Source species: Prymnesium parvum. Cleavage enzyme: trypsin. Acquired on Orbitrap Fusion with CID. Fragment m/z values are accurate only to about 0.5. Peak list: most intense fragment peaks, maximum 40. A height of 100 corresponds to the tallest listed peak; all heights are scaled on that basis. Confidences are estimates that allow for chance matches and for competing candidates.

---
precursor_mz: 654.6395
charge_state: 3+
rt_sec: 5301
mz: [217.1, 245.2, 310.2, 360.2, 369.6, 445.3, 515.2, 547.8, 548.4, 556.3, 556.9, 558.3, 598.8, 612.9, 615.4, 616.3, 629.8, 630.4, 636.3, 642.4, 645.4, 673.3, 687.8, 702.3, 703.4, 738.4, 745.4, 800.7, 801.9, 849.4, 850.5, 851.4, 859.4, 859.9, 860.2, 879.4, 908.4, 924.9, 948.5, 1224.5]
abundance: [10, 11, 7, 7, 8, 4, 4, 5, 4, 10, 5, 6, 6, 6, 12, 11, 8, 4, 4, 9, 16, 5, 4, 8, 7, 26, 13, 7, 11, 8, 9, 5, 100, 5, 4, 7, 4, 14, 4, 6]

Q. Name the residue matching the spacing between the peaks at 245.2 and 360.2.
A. The observed gap, 115.0, agrees with the residue mass of aspartate (D), 115.0.

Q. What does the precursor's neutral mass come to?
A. Subtract 1.00728 from the m/z and multiply the result by 3: 1960.897 Da.

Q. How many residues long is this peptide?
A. 17 residues in total.

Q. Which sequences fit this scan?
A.
* LMDIDSEHLGIPDTDYK (confidence 0.99)

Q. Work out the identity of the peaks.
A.
| m/z | ion |
|---|---|
| 217.1 | a2 |
| 245.2 | b2 |
| 310.2 | y2 |
| 360.2 | b3 |
| 369.6 | y6^2+ |
| 445.3 | a4 |
| 556.3 | b10^2+ |
| 612.9 | b11^2+ |
| 687.8 | y12^2+ |
| 738.4 | y6 |
| 745.4 | y13^2+ |
| 801.9 | y14^2+ |
| 850.5 | y15-H2O^2+ |
| 859.4 | y15^2+ |
| 924.9 | y16^2+ |
| 1224.5 | b11 |

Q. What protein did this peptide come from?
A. DNA sliding clamp PCNA (AB1Y20_008271, A0AB34IW82), residues 118 to 134.

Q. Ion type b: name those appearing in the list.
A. b2, b3, b10 and b11.